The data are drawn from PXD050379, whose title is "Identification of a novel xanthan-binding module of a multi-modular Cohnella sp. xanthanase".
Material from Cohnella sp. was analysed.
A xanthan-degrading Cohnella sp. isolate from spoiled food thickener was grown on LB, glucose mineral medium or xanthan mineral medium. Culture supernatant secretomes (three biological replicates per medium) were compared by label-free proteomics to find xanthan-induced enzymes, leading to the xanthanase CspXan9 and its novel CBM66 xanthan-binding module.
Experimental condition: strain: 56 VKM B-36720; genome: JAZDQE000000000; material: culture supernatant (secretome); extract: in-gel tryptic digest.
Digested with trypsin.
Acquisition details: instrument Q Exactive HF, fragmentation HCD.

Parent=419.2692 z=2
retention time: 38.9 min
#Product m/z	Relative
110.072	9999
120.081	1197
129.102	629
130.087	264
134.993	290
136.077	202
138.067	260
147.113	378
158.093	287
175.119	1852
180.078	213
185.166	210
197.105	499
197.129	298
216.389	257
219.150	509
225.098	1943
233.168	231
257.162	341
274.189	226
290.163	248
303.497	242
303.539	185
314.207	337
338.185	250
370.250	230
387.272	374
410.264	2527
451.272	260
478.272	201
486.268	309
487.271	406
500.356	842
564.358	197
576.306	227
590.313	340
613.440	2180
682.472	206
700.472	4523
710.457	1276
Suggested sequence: HSLLIVR
Match confidence: 99%
PTMs: none | Theoretical neutral mass: 836.5232 Da | Bonds covered: 6 of 6 | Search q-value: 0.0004 | Measured neutral mass: 836.524 Da
Peak identities:
175.119 → y1 +R
274.189 → y2 +V
387.272 → y3 +I
500.356 → y4 +L
613.440 → y5 +L
700.472 → y6 +S
225.098 → b2 +HS
338.185 → b3 +L
451.272 → b4 +L
158.093 → y1-17
257.162 → y2-17
370.250 → y3-17
197.105 → a2
410.264 → prec-18^2
314.207 → int. SLL
110.072 → H immonium